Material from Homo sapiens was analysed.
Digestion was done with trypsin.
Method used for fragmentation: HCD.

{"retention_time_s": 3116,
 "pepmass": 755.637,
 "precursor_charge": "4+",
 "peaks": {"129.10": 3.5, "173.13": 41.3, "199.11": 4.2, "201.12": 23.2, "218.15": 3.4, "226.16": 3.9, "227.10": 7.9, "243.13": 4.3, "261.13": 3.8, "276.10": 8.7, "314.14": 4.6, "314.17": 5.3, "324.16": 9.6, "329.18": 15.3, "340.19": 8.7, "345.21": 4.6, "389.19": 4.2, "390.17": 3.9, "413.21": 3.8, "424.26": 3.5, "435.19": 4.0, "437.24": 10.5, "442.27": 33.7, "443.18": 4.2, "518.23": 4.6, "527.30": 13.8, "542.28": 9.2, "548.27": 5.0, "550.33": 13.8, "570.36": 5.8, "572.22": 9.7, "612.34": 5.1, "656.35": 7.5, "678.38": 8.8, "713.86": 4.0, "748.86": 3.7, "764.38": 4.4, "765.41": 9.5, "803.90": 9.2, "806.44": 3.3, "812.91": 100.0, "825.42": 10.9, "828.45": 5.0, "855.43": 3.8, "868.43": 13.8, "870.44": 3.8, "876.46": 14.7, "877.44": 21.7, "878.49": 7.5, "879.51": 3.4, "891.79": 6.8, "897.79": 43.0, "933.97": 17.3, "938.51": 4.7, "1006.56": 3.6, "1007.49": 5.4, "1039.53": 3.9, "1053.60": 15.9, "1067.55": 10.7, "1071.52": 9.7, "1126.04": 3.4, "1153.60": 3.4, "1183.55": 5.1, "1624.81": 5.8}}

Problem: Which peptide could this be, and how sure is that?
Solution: SLQPPELIGAM[Oxidation]LEPTDEEPKEEKPPTK
Confidence: secure

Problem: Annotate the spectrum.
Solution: 129.10 y1-H2O, 173.13 a2, 199.11 internal PT, 201.12 b2, 226.16 internal PK, 227.10 internal PE, 243.13 internal EL, 261.13 internal M[Oxidation]L, 276.10 internal GAM[Oxidation], 314.14 internal PTD, 324.16 internal PPE, 329.18 b3, 340.19 internal PEL, 345.21 y3, 389.19 internal IGAM[Oxidation], 390.17 internal M[Oxidation]LE, 424.26 y4-H2O, 437.24 internal PPEL, 442.27 y4, 443.18 internal EPTD, 527.30 y9 2+, 542.28 y14 3+, 550.33 internal PPELI, 570.36 y5, 572.22 internal PTDEE, 612.34 internal PKEEK, 656.35 y11 2+, 713.86 y12 2+, 764.38 y13 2+, 765.41 b7, 803.90 y14-H2O 2+, 812.91 y14 2+, 828.45 y7, 868.43 y15-H2O 2+, 877.44 y15 2+, 897.79 y24 3+, 933.97 y16 2+, 1006.56 b10, 1007.49 y17 2+, 1053.60 y9, 1071.52 y19 2+, 1153.60 b11, 1624.81 y14

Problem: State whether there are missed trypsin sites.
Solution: Cleavage did not occur after K20; the total is 1.